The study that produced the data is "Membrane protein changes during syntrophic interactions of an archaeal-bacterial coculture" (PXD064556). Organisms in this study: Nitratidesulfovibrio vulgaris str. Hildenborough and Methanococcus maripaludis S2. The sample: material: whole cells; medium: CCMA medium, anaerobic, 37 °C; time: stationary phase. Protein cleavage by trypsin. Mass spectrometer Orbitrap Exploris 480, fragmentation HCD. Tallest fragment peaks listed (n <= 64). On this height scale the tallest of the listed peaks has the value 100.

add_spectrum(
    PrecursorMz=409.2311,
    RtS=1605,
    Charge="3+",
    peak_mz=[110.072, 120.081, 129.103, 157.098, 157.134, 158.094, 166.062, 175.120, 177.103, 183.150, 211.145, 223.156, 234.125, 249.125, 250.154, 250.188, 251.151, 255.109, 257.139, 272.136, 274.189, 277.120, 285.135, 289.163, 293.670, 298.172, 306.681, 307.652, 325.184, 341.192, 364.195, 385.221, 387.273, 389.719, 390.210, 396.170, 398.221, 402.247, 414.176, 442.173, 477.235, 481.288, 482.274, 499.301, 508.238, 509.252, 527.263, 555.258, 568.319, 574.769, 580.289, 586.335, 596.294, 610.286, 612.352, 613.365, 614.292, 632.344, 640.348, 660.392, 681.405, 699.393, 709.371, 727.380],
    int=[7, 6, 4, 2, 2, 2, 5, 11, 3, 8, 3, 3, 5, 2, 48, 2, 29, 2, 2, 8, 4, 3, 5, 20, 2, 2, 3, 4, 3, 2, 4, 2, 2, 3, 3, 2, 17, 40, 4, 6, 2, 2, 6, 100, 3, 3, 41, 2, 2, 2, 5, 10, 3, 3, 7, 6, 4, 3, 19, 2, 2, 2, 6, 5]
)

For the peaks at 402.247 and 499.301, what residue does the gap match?
It works out to 97.054, which fits proline (P) (residue mass 97.053).

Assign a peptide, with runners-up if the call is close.
1) LHFELSPINR | 99%

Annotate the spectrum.
499.301,y4
250.154,y4++
527.263,b4
402.247,y3
251.151,b2
289.163,y2
640.348,b5
398.221,b3
175.120,y1
586.335,y5
183.150,int. PI-CO
272.136,y2-NH3
110.072,immonium H
612.352,a5
482.274,y4-NH3
120.081,immonium F
709.371,b6-H2O
727.380,b6
285.135,int. HF
364.195,b6++
414.176,int. HFE
223.156,a2
211.145,int. PI
509.252,b4-H2O
277.120,int. FE
396.170,int. HFE-H2O
385.221,y3-NH3
249.125,int. FE-CO
293.670,y5++
568.319,y5-H2O
481.288,y4-H2O
681.405,y6-H2O
158.094,y1-NH3
257.139,int. HF-CO
477.235,int. FELS

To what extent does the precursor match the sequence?
Theory gives m/z 409.2278; the error is then +8.1 ppm.

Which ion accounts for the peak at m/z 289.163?
m/z 289.163, ion y2, the last 2 residues (NR), charge 1+.

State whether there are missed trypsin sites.
Zero.